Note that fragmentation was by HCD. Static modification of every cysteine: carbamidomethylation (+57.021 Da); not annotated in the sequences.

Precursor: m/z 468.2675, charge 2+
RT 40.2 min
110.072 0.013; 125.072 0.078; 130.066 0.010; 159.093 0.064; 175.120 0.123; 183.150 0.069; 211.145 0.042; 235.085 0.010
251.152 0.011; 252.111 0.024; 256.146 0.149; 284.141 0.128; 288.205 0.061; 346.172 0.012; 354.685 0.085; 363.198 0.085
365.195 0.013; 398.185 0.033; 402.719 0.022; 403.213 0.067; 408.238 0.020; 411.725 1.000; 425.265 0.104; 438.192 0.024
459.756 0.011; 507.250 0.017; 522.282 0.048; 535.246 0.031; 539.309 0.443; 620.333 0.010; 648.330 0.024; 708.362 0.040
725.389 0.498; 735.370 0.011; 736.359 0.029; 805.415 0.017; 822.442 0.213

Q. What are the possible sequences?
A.
#1 IPWNHIR (0.99)

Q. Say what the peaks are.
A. imm. H at 110.07, imm. W at 159.09, y1 at 175.12, a2 at 183.15, b2 at 211.15, internal-HI at 251.15, internal-NH at 252.11, internal-PW-CO at 256.15, internal-PW at 284.14, y2 at 288.21, y5-NH3²⁺ at 354.69, y5²⁺ at 363.20, internal-NHI at 365.20, internal-PWN at 398.19, y6-NH3²⁺ at 403.21, y3-NH3 at 408.24, y6²⁺ at 411.73, y3 at 425.27, internal-WNH at 438.19, precursor-NH3²⁺ at 459.76, y4-NH3 at 522.28, internal-PWNH at 535.25, y4 at 539.31, a5 at 620.33, b5 at 648.33, y5-NH3 at 708.36, y5 at 725.39, y6-NH3 at 805.42, y6 at 822.44

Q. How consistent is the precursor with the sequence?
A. Calculated m/z: 468.2641; error: +7.2 ppm.

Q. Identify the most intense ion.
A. Assignment for m/z 411.725: y6²⁺, i.e. the last 6 residues (PWNHIR), charge 2+.

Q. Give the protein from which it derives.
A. L-aminoadipate-semialdehyde dehydrogenase-phosphopantetheinyl transferase (AASDHPPT, Q9NRN7), residues 77 to 83.

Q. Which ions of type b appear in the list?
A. b2 and b5.